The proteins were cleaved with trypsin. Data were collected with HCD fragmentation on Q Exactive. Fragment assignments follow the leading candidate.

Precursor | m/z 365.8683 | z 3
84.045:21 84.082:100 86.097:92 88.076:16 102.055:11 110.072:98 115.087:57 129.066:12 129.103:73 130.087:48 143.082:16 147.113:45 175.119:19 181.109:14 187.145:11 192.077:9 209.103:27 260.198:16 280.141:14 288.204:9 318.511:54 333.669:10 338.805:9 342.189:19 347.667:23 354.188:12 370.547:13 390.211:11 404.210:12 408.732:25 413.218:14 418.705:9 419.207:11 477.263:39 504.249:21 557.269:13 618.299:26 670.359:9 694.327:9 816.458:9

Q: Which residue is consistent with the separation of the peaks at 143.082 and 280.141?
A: The difference is 137.059, which corresponds to histidine (H), residue mass 137.059.

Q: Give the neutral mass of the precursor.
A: 1094.583 Da, found by subtracting 1.00728 from the m/z and multiplying the difference by 3.

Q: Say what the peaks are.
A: y1 (147.113), y2 (260.198), y7 (816.458), y7²⁺ (408.732), y8²⁺ (477.263), y8³⁺ (318.511), y9³⁺ (342.189), b2 (143.082), b3 (280.141), b7²⁺ (354.188), b8²⁺ (418.705), y1-H2O (129.103), y1-NH3 (130.087), b5-H2O (404.210), a2 (115.087), int(AH-CO) (181.109), int(AH) (209.103), immonium E-H2O (84.045), immonium K-NH3 (84.082), immonium L/I (86.097), immonium E (102.055), immonium H (110.072)

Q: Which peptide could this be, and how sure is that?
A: AAHAAREELK (99%)